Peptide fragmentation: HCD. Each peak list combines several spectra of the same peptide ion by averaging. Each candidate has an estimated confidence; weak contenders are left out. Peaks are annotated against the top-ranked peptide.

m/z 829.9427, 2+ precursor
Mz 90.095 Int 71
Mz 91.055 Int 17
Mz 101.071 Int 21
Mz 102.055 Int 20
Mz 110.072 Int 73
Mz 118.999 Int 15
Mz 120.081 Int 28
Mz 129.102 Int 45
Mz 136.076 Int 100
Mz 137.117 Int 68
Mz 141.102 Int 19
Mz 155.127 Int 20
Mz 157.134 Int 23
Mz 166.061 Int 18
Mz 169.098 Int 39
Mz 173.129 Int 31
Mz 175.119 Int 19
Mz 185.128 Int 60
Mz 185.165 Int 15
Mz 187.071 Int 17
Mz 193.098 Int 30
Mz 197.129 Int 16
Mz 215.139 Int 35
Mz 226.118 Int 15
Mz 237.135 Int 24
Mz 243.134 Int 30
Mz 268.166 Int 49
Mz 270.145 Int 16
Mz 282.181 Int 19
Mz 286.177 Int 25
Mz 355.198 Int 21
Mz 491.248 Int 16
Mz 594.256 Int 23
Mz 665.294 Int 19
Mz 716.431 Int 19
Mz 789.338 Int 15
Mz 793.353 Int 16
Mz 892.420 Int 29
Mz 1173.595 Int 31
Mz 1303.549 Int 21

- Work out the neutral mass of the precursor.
  Take the m/z, subtract 1.00728, multiply what remains by 2, and you get 1657.871 Da.

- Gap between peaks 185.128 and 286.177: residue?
  The distance between the peaks is 101.049, which fits the residue mass of threonine (T), 101.048.

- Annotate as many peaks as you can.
  491.25 → y4+
594.26 → y5+
665.29 → y6+
793.35 → y7+
892.42 → y8+
1173.60 → y11+
185.13 → b2+
286.18 → b3+
129.10 → y1-H2O+
268.17 → b3-H2O+
157.13 → a2+
270.15 → int TPA
282.18 → int PAI
101.07 → Q immonium

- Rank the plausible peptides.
  IATVTPAIVQACTQDK
Estimated confidence: firm

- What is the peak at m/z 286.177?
  At m/z 286.177 the ion is b3+, which denotes the first 3 residues (IAT), charge 1+.

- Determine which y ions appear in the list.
  y4, y5, y6, y7, y8 and y11.